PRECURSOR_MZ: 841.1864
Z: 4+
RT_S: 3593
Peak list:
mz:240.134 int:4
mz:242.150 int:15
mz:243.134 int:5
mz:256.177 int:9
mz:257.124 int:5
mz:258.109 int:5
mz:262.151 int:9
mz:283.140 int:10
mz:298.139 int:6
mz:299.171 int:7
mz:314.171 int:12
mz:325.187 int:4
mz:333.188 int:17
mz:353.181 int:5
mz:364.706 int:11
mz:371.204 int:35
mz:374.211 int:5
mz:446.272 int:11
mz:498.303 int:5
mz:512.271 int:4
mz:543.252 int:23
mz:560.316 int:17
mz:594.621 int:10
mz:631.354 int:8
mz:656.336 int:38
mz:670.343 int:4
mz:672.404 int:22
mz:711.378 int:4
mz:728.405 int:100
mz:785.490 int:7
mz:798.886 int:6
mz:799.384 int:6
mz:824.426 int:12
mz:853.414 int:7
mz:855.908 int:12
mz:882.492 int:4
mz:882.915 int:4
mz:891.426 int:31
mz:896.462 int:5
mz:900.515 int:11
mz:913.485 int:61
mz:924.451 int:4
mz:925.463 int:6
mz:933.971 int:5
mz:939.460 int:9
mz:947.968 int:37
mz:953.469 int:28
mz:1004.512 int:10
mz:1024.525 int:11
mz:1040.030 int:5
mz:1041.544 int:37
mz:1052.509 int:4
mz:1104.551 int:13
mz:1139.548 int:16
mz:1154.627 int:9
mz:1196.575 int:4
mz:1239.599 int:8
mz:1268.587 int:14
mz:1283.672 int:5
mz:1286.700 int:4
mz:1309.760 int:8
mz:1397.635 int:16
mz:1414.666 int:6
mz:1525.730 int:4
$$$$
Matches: {"RVN(deam)GDLPAEWEEKANAIIAELQANPANIASR": "98%"}
Calculated monoisotopic mass: 3360.7062 Da | Error: +3.1 ppm | Matched intensity: 84% | Backbone bonds with an ion: 25 of 30 | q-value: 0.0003 | Protein: Transketolase (tktA, B6ERE1) | Residues: 326-356 | Protein's organism: Aliivibrio salmonicida | Observed mass: 3360.716 Da | Stretches of unproven order: R1-V2, G4-D5, P7-A8, A23-N24, S30-R31
Annotation:
262.151  y2 +SR
333.188  y3 +A
446.272  y4 +I
560.316  y5 +N
631.354  y6 +A
728.405  y7 +P
364.706  y7^2+
913.485  y9 +AN
1041.544  y10 +Q
1154.627  y11 +L
1283.672  y12 +E
256.177  b2 +RV
371.204  b3 +N(deam)
543.252  b5 +GD
656.336  b6 +L
824.426  b8 +PA
953.469  b9 +E
1139.548  b10 +W
1268.587  b11 +E
1397.635  b12 +E
1525.730  b13 +K
798.886  b14^2+ +A
855.908  b15^2+ +N
891.426  b16^2+ +A
594.621  b16^3+
947.968  b17^2+ +I
1004.512  b18^2+ +I
1040.030  b19^2+ +A
1104.551  b20^2+ +E
711.378  y7-NH3
896.462  y9-NH3
1024.525  y10-NH3
512.271  y10-H2O^2+
882.915  b16-NH3^2+
939.460  b17-NH3^2+
242.150  int. LQ
243.134  int. EL
257.124  int. ANA
283.140  int. ANP
298.139  int. PAE
299.171  int. NAI
314.171  int. IAE
799.384  b14^2+ M+1

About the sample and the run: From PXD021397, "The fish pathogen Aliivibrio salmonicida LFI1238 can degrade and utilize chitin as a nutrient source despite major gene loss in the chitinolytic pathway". organism=Aliivibrio salmonicida LFI1238. Sample conditions: strain: LFI1238; medium: minimal medium with 1% beta-chitin as sole carbon source; time: mid-exponential phase. Protease used: trypsin. Fragmentation: HCD; instrument: Q Exactive.